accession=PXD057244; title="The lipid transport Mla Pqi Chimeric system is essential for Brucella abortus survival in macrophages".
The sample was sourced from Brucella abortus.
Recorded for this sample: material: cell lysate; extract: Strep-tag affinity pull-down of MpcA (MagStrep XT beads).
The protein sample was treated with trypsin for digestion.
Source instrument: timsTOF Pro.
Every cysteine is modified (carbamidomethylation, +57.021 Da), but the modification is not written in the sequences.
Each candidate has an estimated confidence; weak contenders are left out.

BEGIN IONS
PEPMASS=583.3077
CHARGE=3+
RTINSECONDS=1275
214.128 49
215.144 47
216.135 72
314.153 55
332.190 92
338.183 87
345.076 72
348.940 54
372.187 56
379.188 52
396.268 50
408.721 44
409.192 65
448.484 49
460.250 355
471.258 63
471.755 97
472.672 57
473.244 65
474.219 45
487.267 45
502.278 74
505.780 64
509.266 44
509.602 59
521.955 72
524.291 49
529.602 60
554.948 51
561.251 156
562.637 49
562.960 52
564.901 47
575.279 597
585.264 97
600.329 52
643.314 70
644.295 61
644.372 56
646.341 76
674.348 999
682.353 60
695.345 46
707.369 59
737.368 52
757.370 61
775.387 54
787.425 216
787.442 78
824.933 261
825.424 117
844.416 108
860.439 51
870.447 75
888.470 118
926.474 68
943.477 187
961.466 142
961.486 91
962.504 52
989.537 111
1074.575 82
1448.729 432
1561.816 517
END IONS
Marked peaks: y3 +GQK 332.19, y5 +GA 460.25, y6 +D 575.28, y7 +V 674.35, y8 +I 787.43, y9 +T 888.47, y10 +T 989.54, y14 1448.73, y15 +I 1561.82, y16++ +S 824.93, b6 644.37, b8 +N[+0.9840]T 860.44, b9 +T 961.49, b10 +I 1074.58, b15++ 737.37, b9-H2O 943.48, SK internal 216.14, KEN[+0.9840]T internal 474.22
Match: VSISKEN[+0.9840]TTIVDGAGQK
ID confidence: 95%
Modifications: deamidation on N7; Precursor error: +0.7 ppm; Matched intensity: 59%; Cleavages seen: 12 of 16; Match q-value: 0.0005; Organism: Brucella abortus; Residues the ladder does not order: S4-E6, G13-A14, Q16-K17